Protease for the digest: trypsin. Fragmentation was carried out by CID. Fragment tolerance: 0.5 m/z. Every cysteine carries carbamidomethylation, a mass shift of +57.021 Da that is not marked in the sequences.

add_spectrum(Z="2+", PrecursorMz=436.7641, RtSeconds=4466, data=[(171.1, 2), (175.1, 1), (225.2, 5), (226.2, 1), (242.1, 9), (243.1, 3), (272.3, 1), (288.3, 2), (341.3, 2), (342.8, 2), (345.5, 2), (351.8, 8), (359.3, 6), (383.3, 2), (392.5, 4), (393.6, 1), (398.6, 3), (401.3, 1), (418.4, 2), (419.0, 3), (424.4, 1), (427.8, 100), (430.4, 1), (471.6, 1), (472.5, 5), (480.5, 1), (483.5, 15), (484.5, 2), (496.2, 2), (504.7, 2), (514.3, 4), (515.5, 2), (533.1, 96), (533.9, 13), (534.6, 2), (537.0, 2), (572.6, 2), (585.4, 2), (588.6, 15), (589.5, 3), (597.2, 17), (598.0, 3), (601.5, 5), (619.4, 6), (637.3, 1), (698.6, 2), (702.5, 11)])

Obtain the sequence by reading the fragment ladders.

Taking the precursor at m/z 436.7641 with its charge of 2+, we get a neutral mass of 871.514 Da.

The y series is read from the C-terminus and starts from water plus a proton (19.018):
y2 288.3: +269.3 = a gap that could be L/I + R
y3 359.3: +71.0 = A
y4 472.5: +113.2 = L/I
y5 601.5: +129.0 = E
y6 702.5: +101.0 = T
Mass difference, last y ion to MH+: 170.0 = a gap that could be A + V, or G + L/I

Beginning at a proton (1.007), read the b ions from the N-terminus:
b2 171.1: +170.1 = a gap that could be A + V, or G + L/I
b 514.3: +343.2 = an unassigned stretch
b 585.4: +71.1 = A
b 698.6: +113.2 = L/I
Subtract the last b ion from the whole peptide (MH+, less water): 155.9 = R

That gives [170.1 Da]TELALR; these steps do not settle the rest. L is written for L/I.

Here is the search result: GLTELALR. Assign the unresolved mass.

GL accounts for the 170.1 gap (calc. 170.106).
Its calculated mass is 871.513 Da, and the precursor gives 871.514.

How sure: very high, 99%
Peak assignments: 171.1 [b(2)], 288.3 [y(2)], 341.3 [y(3)-H2O], 351.8 [y(6)^2+], 359.3 [y(3)], 427.8 [precursor-H2O^2+], 472.5 [y(4)], 514.3 [b(5)], 585.4 [b(6)], 601.5 [y(5)], 698.6 [b(7)], 702.5 [y(6)]